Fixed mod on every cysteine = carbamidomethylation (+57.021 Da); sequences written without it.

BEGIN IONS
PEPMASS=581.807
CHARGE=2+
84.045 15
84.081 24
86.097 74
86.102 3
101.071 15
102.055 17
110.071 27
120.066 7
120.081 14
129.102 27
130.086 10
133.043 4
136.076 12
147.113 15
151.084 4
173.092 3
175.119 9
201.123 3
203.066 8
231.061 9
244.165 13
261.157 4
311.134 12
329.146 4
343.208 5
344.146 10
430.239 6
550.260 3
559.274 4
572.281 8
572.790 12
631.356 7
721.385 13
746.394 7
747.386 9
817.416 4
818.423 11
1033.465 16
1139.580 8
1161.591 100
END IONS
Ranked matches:
* EAQLPVIENK + a sodium ion in place of a proton (+21.982 Da) (site open)	0.40
Measured neutral mass: 1161.599 Da
Fragment assignments:
- 84.045: imm E-H2O
- 84.081: imm K-NH3
- 86.097: imm L/I
- 101.071: imm Q
- 102.055: a1
- 129.102: y1-H2O
- 130.086: y1-NH3
- 147.113: y1
- 173.092: a2
- 261.157: y2
- 311.134: b3-H2O
- 329.146: b3
- 721.385: y6

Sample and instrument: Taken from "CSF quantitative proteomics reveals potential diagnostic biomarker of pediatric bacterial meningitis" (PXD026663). Taxon: Homo sapiens. Digestion was done with trypsin. Tandem mass spectra were obtained on Q Exactive. Charge deconvolution was applied to those fragments whose charge was readable.